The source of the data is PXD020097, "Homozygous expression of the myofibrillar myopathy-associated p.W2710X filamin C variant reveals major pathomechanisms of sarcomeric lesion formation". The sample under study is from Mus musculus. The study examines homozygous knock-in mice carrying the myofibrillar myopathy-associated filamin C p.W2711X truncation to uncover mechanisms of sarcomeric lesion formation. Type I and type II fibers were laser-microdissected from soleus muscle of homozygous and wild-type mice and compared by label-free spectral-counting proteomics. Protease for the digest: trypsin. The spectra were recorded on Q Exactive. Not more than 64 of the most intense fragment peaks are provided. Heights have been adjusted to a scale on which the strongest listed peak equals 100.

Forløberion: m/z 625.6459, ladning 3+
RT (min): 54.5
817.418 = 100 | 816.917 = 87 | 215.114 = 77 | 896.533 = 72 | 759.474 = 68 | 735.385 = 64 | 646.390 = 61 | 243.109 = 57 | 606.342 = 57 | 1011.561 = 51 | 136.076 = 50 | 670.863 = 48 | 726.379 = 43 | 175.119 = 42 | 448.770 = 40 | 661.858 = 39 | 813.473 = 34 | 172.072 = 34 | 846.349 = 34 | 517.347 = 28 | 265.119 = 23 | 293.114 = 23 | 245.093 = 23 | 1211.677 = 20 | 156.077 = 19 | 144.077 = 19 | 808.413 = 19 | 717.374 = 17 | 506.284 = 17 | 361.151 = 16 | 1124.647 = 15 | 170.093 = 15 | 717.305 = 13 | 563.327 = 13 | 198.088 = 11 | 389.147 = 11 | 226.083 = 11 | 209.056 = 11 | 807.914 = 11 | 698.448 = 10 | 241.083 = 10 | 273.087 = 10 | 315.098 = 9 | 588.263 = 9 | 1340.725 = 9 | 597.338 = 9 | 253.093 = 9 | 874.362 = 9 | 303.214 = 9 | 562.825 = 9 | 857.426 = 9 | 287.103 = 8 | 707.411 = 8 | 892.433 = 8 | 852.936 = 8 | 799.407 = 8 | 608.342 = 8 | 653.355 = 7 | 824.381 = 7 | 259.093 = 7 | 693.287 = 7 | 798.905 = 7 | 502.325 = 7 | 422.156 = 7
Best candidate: (+57.02)-NAYEESLDHLETLKR
Confidence: moderate
Observed mass: 1873.916 Da
Peak annotations: 175.119 = y1, 303.214 = y2, 517.347 = y4, 646.390 = y5, 759.474 = y6, 896.533 = y7, 448.770 = y7++, 1011.561 = y8, 506.284 = y8++, 1124.647 = y9, 562.825 = y9++, 1211.677 = y10, 606.342 = y10++, 1340.725 = y11, 670.863 = y11++, 735.385 = y12++, 816.917 = y13++, 172.072 = b1, 243.109 = b2, 597.338 = y10-H2O++, 661.858 = y11-H2O++, 726.379 = y12-H2O++, 807.914 = y13-H2O++, 226.083 = b2-NH3, 389.147 = b3-NH3, 144.077 = a1, 215.114 = a2, 241.083 = EE-H2O internal, 253.093 = DH internal, 259.093 = EE internal, 265.119 = YE-CO internal, 293.114 = YE internal, 422.156 = YEE internal, 136.076 = Imm-Y, 808.413 = y13-H2O++ isotope, 817.418 = y13++ isotope